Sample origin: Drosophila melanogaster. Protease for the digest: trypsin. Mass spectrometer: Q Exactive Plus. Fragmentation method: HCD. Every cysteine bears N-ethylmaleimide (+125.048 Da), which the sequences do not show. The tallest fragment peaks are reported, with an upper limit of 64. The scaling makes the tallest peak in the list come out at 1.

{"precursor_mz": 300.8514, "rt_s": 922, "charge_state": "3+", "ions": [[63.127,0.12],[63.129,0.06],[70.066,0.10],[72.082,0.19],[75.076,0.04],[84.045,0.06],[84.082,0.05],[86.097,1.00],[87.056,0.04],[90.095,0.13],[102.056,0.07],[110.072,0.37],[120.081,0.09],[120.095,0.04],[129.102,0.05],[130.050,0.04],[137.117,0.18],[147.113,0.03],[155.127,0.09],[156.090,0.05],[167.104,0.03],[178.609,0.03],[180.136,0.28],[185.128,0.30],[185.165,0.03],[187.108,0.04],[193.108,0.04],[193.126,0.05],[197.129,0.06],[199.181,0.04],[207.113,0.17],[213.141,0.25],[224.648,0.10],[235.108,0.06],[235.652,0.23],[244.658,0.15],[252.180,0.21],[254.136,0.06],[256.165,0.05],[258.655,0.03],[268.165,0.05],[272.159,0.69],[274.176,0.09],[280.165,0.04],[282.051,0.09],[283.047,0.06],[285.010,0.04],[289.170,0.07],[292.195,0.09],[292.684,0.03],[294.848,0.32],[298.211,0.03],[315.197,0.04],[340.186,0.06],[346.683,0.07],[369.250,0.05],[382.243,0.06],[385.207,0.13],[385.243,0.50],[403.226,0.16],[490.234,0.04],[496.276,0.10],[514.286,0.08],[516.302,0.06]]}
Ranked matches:
  HK[Label:13C(6)15N(2)]LELSR[Label:13C(6)15N(4)], probability 0.99
Chemical formula: C26[13C]12H67N7[15N]6O11
Monoisotopic mass: 899.5308 Da
Share of listed intensity explained: 49%
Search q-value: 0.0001
Organism: Drosophila melanogaster
Observed mass: 899.532 Da
Residues whose order the peaks leave open: none
Fragment ions: 84.045: imm(E-H2O), 86.097: imm(L/I), 102.056: imm(E), 110.072: imm(H), 185.128: y1, 193.126: y3 2+, 256.165: b2-H2O, 258.655: b4 2+, 272.159: y2, 274.176: b2, 294.848: p-H2O 3+, 315.197: b5 2+, 369.250: b3-H2O, 382.243: y6 2+, 385.243: y3, 496.276: y4-H2O, 514.286: y4, 516.302: b4